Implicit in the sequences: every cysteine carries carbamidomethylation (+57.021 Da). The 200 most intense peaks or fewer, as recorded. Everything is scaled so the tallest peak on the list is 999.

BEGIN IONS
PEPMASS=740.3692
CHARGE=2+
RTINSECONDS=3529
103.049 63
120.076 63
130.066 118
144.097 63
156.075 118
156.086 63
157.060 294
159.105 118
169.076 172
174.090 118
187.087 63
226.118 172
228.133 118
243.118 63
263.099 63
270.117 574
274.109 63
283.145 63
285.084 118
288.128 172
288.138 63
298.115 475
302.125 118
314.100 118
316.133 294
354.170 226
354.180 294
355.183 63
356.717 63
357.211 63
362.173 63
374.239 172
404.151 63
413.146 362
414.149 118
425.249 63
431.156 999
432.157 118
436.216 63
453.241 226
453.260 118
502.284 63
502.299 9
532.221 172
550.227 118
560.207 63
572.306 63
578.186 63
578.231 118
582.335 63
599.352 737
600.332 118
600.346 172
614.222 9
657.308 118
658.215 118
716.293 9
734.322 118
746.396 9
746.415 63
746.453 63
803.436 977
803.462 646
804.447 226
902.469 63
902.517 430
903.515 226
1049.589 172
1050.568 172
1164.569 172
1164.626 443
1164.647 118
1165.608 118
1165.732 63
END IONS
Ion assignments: 374.239 = y3 +QVK, 502.284 = y4 +Q, 599.352 = y5 +P, 746.415 = y6 +F, 803.436 = y7 +G, 902.517 = y8 +V, 1049.589 = y9 +F, 1164.626 = y10 +D, 316.133 = b2 +[Acetyl]-SW, 431.156 = b3 +D, 578.231 = b4 +F, 734.322 = b6 +VG, 357.211 = y3-NH3, 582.335 = y5-NH3, 298.115 = b2-H2O, 413.146 = b3-H2O, 560.207 = b4-H2O, 716.293 = b6-H2O, 288.138 = a2, 550.227 = a4, 226.118 = PQ internal, 228.133 = QV internal, 263.099 = DF internal, 354.180 = PQQ internal, 362.173 = DFV internal, 453.241 = PQQV internal, 355.183 = PQQ internal 13C, 414.149 = b3-H2O 13C, 432.157 = b3 13C, 600.346 = y5 13C, 804.447 = y7 13C, 903.515 = y8 13C
Rank 1: [Acetyl]-SWDFVGFPQQVK (confidence 80%); alternatively something unlisted (confidence 20%)

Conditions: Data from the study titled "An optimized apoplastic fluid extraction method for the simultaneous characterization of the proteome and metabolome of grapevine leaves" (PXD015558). Sample source (organism): Vitis vinifera. The study optimises a vacuum-infiltration-centrifugation method to extract apoplastic fluid from grapevine leaves for simultaneous proteome and metabolome profiling. Two cultivars, Trincadeira and Regent, were sampled from clonal plants. Proteins were fractionated by 1D gel and digested in-gel. Sample conditions: material: leaf apoplastic fluid; extract: apoplastic proteins, methanol/ammonium acetate precipitated, in-gel trypsin digest. Digestion enzyme: trypsin. Data were collected on TripleTOF 6600.